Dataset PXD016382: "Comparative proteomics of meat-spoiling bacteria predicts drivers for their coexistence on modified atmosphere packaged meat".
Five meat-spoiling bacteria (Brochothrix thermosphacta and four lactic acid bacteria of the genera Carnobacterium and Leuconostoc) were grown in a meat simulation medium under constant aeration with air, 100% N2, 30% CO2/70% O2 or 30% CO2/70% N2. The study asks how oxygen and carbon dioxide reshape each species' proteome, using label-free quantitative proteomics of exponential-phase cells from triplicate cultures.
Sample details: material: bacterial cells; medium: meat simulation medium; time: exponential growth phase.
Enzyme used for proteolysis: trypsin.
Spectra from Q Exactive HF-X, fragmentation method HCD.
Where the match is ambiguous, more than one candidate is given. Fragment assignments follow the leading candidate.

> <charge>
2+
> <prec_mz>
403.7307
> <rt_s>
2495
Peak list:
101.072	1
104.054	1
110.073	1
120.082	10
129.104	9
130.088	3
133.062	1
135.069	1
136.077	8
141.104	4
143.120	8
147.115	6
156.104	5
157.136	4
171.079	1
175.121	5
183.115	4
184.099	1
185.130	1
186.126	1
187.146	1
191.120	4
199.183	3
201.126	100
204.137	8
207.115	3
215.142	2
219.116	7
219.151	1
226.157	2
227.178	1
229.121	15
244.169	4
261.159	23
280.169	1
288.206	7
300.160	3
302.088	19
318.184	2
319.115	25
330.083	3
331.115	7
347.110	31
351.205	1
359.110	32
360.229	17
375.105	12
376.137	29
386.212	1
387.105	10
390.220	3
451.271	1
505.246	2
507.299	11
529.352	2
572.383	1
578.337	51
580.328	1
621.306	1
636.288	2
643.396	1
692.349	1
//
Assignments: 120.082 immonium F, 129.104 y1-H2O, 130.088 y1-NH3, 147.115 y1, 157.136 internal-IA-CO, 185.130 internal-IA, 186.126 y2-H2O, 191.120 internal-AF-CO, 201.126 a2, 204.137 y2, 219.116 internal-AF, 229.121 b2, 261.159 y3, 300.160 b3, 318.184 internal-AFV, 360.229 y4, 507.299 y5, 578.337 y6
Assignment: DIAFVGGK (secure)
Modifications: none; Molecular formula: C37H59N9O11; Mass error: +16.6 ppm; Bond coverage: 6 of 7; Measured neutral mass: 805.447 Da